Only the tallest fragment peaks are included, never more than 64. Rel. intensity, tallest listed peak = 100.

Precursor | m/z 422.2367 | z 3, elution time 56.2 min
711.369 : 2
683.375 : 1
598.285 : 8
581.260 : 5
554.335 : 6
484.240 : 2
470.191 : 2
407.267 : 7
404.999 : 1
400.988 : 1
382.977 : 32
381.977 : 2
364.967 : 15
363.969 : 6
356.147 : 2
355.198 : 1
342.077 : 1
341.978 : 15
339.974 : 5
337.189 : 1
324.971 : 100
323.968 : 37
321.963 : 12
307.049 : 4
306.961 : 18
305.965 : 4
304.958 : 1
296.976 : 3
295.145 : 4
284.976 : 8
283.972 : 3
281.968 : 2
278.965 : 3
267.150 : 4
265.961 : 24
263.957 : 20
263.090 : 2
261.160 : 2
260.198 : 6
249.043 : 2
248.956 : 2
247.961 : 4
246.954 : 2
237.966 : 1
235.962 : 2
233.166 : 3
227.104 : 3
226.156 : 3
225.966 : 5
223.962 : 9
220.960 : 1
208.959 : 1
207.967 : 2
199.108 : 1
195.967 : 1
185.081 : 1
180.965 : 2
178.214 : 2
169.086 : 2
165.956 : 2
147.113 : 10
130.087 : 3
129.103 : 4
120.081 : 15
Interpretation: KPEENIFFLK
Match confidence: 0.90
Modifications: none
Elemental formula: C61H93N13O16
Precursor error: +1.5 ppm
Share of listed intensity explained: 16%
Bonds covered: 8 of 9
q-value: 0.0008
Source protein: Dynein heavy chain, putative (PBANKA_0601200, A0A509AER1)
Protein's organism: Plasmodium berghei
Observed mass: 1263.688 Da
Order taken from the database: K1-P2
Fragment annotation:
147.113 y1
260.198 y2
407.267 y3
554.335 y4
226.156 b2
355.198 b3
484.240 b4
598.285 b5
711.369 b6
129.103 y1-H2O
130.087 y1-NH3
337.189 b3-H2O
581.260 b5-NH3
683.375 a6
120.081 imm F

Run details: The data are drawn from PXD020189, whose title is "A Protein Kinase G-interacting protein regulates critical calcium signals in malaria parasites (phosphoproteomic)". Source organism: Plasmodium berghei ANKA. Sample conditions: strain: ANKA. The peptides come from proteins digested with trypsin. Mass spectrometer used: Orbitrap Fusion Lumos.